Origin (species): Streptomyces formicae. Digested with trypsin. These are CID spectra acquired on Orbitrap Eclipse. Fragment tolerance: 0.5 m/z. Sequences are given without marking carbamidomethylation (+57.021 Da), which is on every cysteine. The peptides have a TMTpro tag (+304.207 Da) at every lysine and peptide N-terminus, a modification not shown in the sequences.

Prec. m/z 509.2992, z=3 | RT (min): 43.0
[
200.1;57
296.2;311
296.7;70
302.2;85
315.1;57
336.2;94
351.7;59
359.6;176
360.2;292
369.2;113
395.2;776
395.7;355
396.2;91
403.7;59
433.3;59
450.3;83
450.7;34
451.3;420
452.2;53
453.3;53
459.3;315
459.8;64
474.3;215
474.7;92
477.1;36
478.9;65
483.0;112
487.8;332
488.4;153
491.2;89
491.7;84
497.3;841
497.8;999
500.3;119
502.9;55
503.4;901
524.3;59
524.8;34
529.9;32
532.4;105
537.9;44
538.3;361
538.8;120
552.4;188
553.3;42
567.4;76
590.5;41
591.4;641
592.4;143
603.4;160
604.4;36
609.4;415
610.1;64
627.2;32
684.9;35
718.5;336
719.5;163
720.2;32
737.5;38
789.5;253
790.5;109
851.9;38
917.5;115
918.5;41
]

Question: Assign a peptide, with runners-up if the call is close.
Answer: QVADAQGTK
ID confidence: 0.99

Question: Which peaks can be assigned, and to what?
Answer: 451.3 is y1, 552.4 is y2, 609.4 is y3, 737.5 is y4, 369.2 is y4++, 497.8 is y7++, 532.4 is b2, 603.4 is b3, 718.5 is b4, 359.6 is b4++, 789.5 is b5, 395.2 is b5++, 917.5 is b6, 459.3 is b6++, 487.8 is b7++, 538.3 is b8++, 591.4 is y3-H2O, 450.3 is b6-H2O++, 478.9 is b7-H2O++, 503.4 is precursor-H2O+++, 452.2 is y1 isotope, 553.3 is y2 isotope, 604.4 is b3 isotope, 719.5 is b4 isotope, 790.5 is b5 isotope, 918.5 is b6 isotope

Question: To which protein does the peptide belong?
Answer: Secreted protein (KY5_4572c, A0A291QCS6), residues 156 to 164.

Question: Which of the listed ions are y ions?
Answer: y1, y2, y3, y4 and y7.